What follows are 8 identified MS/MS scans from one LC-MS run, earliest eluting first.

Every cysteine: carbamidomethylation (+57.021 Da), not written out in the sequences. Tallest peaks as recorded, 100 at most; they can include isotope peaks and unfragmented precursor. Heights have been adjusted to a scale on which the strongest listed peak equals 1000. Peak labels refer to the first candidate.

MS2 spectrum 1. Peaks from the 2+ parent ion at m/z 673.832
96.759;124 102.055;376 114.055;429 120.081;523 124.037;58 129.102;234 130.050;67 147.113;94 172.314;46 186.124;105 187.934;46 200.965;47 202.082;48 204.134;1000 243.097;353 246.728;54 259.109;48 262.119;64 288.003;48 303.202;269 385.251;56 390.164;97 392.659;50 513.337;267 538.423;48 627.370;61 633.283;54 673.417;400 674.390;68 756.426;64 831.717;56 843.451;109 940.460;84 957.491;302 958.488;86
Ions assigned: y1 147.11; y2 204.13; y3 303.20; y5 513.34; y6 627.37; y7 756.43; y8 843.45; y9 957.49; b1 114.06; b2 243.10; b3 390.16; y1-18 129.10; y2-18 186.12; y9-17 940.46; NS internal 202.08; FN internal 262.12; imm. E 102.06; imm. F 120.08; y9 13C 958.49
Peptide: (+42.01)-AEFNSENPLVGK
Confidence in the match: 99%

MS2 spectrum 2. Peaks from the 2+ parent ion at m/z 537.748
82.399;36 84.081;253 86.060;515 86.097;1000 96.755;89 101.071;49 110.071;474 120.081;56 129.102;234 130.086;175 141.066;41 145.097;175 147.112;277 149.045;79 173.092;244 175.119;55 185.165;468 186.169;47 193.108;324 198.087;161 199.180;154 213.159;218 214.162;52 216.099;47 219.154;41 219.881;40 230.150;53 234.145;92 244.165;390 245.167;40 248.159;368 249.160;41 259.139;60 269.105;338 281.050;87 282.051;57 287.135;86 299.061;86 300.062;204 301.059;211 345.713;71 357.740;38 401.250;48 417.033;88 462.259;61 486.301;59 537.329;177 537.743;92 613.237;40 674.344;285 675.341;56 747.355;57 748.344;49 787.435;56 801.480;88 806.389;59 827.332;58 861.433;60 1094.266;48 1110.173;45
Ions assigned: y1 147.11; y2 248.16; y4 462.26; y7 806.39; b2 269.11; b5 613.24; b7 827.33; y1-18 129.10; y1-17 130.09; y2-18 230.15; prec^2+ 537.74; imm. K-17 84.08; imm. Q 101.07; imm. H 110.07; y2 13C 249.16
Peptide: HMTQDVDTK
Confidence in the match: 99%

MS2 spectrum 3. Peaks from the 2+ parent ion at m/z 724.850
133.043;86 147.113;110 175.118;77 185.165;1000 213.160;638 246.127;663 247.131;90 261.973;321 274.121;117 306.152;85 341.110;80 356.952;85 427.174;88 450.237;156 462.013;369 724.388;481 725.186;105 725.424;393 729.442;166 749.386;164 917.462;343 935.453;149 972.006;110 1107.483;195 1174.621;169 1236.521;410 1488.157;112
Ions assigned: y1 147.11; y4 450.24; y7 749.39; y9 935.45; b2 213.16; a2 185.17
Peptide: LVEGDGEADITAMK
Confidence in the match: 90%

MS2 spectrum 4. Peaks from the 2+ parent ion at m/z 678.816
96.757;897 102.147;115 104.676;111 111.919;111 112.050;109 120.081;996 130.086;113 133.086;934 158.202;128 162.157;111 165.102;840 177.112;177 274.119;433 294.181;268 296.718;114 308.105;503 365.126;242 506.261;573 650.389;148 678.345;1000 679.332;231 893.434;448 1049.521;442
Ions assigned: y2 294.18; y4 506.26; y8 893.43; y10 1049.52; b2 308.11; b3 365.13; y1-17 130.09; imm. F 120.08
Peptide: FCGVSQTAPDFK
Confidence in the match: 90%

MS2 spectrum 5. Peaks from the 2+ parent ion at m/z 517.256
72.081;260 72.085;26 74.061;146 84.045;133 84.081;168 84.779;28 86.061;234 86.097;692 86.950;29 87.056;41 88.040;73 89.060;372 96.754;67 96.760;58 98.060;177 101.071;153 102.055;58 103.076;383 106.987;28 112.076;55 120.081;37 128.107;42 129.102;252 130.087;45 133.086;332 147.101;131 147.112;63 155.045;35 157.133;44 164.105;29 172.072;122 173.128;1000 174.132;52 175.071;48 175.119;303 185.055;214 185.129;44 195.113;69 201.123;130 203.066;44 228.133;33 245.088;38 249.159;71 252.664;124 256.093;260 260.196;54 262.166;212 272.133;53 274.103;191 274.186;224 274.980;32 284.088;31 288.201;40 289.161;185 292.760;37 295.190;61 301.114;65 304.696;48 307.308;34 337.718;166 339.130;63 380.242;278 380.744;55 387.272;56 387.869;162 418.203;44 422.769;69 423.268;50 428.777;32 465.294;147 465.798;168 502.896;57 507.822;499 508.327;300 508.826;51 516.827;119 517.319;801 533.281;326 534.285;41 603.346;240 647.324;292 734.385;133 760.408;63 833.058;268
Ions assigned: y1 175.12; y2 289.16; y4 533.28; y5 647.32; y6 760.41; b2 203.07; b3 274.10; y2-17 272.13; b2-18 185.06; b3-18 256.09; a1 88.04; a2 175.07; imm. L/I 86.10; imm. N 87.06; imm. F 120.08; y4 13C 534.29
Peptide: DSAINPFNR
Confidence in the match: 99%
Apparently also in the isolation window: GNEMSEVLR (2+), giving b2 172.07; y2 288.20; b3 301.11; y3 387.27; y5 603.35; y6 734.39

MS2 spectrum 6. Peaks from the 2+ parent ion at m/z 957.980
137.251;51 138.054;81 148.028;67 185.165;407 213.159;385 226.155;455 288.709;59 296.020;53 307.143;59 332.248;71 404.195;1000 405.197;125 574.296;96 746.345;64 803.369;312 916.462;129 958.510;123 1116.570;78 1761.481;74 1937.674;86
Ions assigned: y2 307.14; y3 404.20; y5 574.30; y7 746.35; y8 803.37; y11 1116.57; b2 213.16; a2 185.17; PK internal 226.16; y3 13C 405.20
Peptide: VILDDNESLLGGDGLPKC
Confidence in the match: 90%

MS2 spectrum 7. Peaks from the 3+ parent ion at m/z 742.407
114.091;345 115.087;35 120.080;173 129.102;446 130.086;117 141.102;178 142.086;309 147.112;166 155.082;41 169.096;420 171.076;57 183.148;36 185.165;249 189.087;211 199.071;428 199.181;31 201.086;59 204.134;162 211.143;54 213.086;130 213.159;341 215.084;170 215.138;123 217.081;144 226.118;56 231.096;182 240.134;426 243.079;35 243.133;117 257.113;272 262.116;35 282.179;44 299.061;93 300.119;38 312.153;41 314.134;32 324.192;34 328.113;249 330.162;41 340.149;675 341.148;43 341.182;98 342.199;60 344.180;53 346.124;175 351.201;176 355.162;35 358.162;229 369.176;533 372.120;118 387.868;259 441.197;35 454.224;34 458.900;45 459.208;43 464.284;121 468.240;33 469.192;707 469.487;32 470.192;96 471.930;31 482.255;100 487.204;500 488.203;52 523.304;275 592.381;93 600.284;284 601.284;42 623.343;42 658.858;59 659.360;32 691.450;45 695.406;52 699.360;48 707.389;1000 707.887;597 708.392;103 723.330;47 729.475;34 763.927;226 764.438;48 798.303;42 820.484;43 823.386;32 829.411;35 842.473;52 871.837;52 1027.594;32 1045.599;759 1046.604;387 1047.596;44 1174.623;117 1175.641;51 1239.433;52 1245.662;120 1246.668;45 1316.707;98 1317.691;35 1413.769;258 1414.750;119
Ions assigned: y1 147.11; y2 204.13; y3 351.20; y4 464.28; y5 592.38; y6 691.45; y7 820.48; y9 1045.60; y9^2+ 523.30; y11^2+ 623.34; y12 1316.71; y12^2+ 658.86; y13 1413.77; y13^2+ 707.39; y14^2+ 763.93; b1 142.09; b2 257.11; b3 358.16; b4 487.20; b5 600.28; b6 699.36; y1-18 129.10; y1-17 130.09; y9-18 1027.59; b3-18 340.15; b4-18 469.19; a1 114.09; a3 330.16; a4 459.21; PA-28 internal 141.10; PA internal 169.10; LP-28 internal 183.15; IV-28 internal 185.17; DT-28 internal 189.09; DT-18 internal 199.07; AE internal 201.09; LP internal 211.14; TE-18 internal 213.09; IV internal 213.16; EI-28 internal 215.14; DT internal 217.08; PQ internal 226.12; TE internal 231.10; PAA internal 240.13; EI internal 243.13; LPA internal 282.18; EIV-18 internal 324.19; DTE-18 internal 328.11; EIV internal 342.20; TEI internal 344.18; DTE internal 346.12; EPQ internal 355.16; PAAE internal 369.18; PQEVKL internal 695.41; imm. F 120.08; b4-18 13C 470.19; b4 13C 488.20; b5 13C 601.28; y12^2+ 13C 659.36; y13^2+ 13C 707.89; y13^2+ 13C2 708.39; y9 13C 1046.60
Peptide: (+42.01)-VDTEIVLPAAEPQEVKLFGK
Confidence in the match: 99%

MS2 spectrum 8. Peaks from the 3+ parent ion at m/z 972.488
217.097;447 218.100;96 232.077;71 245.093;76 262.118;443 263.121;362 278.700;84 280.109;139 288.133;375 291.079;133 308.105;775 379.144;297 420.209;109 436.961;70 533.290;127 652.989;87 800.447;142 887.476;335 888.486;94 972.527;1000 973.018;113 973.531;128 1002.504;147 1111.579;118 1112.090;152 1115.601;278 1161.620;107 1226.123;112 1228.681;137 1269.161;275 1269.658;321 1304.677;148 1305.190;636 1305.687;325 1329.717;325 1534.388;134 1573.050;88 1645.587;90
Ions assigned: y4 420.21; y5 533.29; y8 800.45; y9 887.48; y10 1002.50; y11 1115.60; y12 1228.68; y13 1329.72; y21^2+ 1111.58; y24^2+ 1269.16; y25^2+ 1304.68; b2 308.11; b3 379.14; a2 280.11; CA internal 232.08; y9 13C 888.49; y21^2+ 13C 1112.09; y24^2+ 13C 1269.66
Peptide: FCASEVNSNVLDHITIIDSPGILSGEK
Confidence in the match: 90%

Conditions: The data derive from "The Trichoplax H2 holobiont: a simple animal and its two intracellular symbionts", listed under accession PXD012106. Sample source (organism): Trichoplax sp. H2. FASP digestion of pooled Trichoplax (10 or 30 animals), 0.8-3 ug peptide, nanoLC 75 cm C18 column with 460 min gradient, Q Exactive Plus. Sample conditions: material: whole animals. The proteins were cleaved with trypsin. Tandem mass spectra were obtained by HCD.